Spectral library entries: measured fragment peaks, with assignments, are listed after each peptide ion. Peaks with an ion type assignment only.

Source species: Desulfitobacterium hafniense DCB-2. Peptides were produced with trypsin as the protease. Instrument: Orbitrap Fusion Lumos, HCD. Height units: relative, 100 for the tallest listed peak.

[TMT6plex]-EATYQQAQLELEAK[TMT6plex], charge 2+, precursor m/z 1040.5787
136.077: 16% = immonium Y / 230.172: 100% = intact tag / 331.221: 13% = a1+ / 359.216: 22% = b1+ / 376.279: 34% = y1+ / 402.258: 15% = a2+
447.317: 28% = y2+ / 503.306: 13% = a3+ / 531.303: 32% = b3+ / 576.361: 16% = y3+ / 666.372: 11% = a4+ / 689.445: 20% = y4+
694.366: 19% = b4+ / 818.489: 17% = y5+ / 822.427: 29% = b5+ / 931.575: 15% = y6+ / 950.486: 26% = b6+ / 1021.523: 14% = b7+
1130.669: 10% = y8+ / 1149.582: 11% = b8+
Reliability: 99%

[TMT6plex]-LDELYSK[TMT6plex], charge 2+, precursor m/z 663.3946
136.077: 7% = immonium Y / 230.172: 100% = intact tag / 245.079: 5% = DE internal / 315.262: 16% = a1+ / 343.257: 21% = b1+ / 376.279: 31% = y1+
458.285: 46% = b2+ / 463.312: 24% = y2+ / 559.334: 16% = a3+ / 587.328: 45% = b3+ / 626.376: 23% = y3+ / 672.419: 11% = a4+
700.413: 32% = b4+ / 739.461: 13% = y4+ / 835.483: 9% = a5+ / 863.477: 17% = b5+ / 868.504: 19% = y5+ / 950.510: 6% = b6+
983.531: 19% = y6+
Reliability: 99%

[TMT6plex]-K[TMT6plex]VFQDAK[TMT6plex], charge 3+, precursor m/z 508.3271
230.171: 100% = intact tag / 294.219: 16% = b1++ / 343.754: 9% = b2++ / 376.278: 37% = y1+ / 417.289: 10% = b3++ / 447.316: 44% = y2+
538.832: 37% = b5++ / 562.344: 18% = y3+ / 587.431: 9% = b1+ / 690.402: 14% = y4+ / 837.470: 18% = y5+ / 936.538: 13% = y6+
1076.654: 9% = b5+
Reliability: 99%